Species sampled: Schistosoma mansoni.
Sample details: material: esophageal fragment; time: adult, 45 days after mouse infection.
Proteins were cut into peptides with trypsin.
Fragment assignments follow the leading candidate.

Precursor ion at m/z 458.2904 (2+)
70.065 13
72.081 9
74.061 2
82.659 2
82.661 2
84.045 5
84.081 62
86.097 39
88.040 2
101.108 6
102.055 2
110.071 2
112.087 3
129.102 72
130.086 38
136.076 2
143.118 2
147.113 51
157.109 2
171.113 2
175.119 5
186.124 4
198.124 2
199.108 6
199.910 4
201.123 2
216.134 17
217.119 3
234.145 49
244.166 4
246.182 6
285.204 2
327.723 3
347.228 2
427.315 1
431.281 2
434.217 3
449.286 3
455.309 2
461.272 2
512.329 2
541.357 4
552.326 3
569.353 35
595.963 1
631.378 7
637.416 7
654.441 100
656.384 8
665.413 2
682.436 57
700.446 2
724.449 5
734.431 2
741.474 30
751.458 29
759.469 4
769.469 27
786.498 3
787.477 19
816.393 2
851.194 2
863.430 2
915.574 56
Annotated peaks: a7 = 654.441, y1-H2O = 129.102, immonium K-NH3 = 84.081, b7 = 682.436, parent = 915.574, y1 = 147.113, y2 = 234.145, immonium L/I = 86.097, y1-NH3 = 130.086, b6 = 569.353, a8 = 741.474, b8-H2O = 751.458, b8 = 769.469, y2-H2O = 216.134, y7 = 631.378, immonium K = 101.108, int(KG) = 186.124, y8 = 759.469, a6 = 541.357, immonium R-NH3 = 112.087, y2-NH3 = 217.119, b6-NH3 = 552.326, parent-H2O++ = 449.286, b7-NH3 = 665.413, b4 = 455.309, int(GL) = 171.113, b2 = 285.204, y5 = 461.272, b5 = 512.329, y3 = 347.228, int(GL-CO) = 143.118, int(LS) = 201.123, a4 = 427.315
Best match: RKGLGGLSK
Assignment confidence: 0.99
Elemental formula: C39H74N14O11
Monoisotopic mass: 914.5661 Da
Error: +0.1 ppm
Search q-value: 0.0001